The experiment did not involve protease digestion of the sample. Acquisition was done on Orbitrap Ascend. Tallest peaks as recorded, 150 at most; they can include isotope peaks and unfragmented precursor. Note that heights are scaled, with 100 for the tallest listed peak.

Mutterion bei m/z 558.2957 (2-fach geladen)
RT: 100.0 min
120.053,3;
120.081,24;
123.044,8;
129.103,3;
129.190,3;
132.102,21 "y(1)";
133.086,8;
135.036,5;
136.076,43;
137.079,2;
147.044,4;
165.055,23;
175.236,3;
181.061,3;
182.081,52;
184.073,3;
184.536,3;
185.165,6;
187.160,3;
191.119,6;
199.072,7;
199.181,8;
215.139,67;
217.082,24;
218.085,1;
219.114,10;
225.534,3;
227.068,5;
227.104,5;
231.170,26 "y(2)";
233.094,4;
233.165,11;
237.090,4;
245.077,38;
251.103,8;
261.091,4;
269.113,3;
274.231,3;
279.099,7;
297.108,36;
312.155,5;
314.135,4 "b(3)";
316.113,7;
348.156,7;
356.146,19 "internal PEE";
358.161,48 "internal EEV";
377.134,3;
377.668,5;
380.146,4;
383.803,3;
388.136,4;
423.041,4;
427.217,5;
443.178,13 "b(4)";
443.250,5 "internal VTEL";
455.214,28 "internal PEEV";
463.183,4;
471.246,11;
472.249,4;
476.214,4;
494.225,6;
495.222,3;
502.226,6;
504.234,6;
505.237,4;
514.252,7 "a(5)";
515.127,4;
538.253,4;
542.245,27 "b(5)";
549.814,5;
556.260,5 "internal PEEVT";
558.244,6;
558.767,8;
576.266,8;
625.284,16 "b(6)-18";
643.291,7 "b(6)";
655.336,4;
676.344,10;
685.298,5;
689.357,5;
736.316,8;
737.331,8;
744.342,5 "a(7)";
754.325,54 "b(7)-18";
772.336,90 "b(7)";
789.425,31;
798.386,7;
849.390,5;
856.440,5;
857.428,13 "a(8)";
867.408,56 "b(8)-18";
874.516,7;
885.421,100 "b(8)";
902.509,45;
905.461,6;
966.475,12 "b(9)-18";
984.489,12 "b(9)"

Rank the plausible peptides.
SPEEVTELVL
Conf.: 95%